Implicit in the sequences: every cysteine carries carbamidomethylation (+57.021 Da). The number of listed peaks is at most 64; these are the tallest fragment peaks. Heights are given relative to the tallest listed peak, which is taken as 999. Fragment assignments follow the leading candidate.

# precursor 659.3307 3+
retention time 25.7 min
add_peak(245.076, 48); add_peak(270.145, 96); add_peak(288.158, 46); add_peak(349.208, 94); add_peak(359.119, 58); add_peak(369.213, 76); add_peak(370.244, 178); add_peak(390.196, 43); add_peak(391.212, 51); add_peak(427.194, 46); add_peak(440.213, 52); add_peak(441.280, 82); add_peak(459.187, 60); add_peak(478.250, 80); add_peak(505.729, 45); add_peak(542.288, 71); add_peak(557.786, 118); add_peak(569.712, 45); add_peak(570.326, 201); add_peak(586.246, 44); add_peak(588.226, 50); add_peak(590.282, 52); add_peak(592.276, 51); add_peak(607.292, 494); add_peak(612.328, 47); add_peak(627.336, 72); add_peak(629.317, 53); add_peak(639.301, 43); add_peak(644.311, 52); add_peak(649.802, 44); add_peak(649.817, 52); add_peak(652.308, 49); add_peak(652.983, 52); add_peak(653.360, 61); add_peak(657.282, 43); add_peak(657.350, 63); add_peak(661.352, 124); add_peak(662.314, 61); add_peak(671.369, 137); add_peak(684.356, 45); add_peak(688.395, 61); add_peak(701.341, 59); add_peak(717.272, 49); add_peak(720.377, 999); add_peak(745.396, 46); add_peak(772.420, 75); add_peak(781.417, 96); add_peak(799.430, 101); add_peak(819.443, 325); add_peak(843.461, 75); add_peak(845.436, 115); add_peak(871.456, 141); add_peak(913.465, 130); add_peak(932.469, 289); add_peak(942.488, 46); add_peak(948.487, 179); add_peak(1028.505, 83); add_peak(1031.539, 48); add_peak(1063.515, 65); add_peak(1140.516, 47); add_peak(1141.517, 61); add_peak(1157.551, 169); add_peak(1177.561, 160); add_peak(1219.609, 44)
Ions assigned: 349.208: y3 +TTK; 478.250: y4 +E; 607.292: y5 +E; 720.377: y6 +I; 819.443: y7 +V; 948.487: y8 +E; 1063.515: y9 +D; 1177.561: y10 +N; 370.244: b4; 441.280: b5 +A; 570.326: b6 +E; 671.369: b7 +T; 799.430: b8 +Q; 913.465: b9 +N; 1028.505: b10 +D; 1157.551: b11 +E; 644.311: y11-H2O²⁺; 653.360: b7-H2O; 781.417: b8-H2O; 391.212: b8-H2O²⁺; 1140.516: b11-NH3; 245.076: int(DE); 359.119: int(NDE); 1141.517: b11-NH3 iso1
Matches:
1) KAAVAETQNDEVIEETTK (99%)
Molecular formula: C82H138N22O34; Calculated mass: 1974.9746 Da; Precursor mass error: -2.2 ppm; Intensity explained: 60%; Backbone bonds with an ion: 12 of 17; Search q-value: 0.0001; Order taken from the database: K1-V4, T16-K18

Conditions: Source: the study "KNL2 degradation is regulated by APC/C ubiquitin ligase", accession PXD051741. organism=Arabidopsis thaliana. Conditions of this sample: extract: IgG bead affinity purification, in-gel tryptic digest. enzyme=trypsin. The instrument in this experiment was maXis.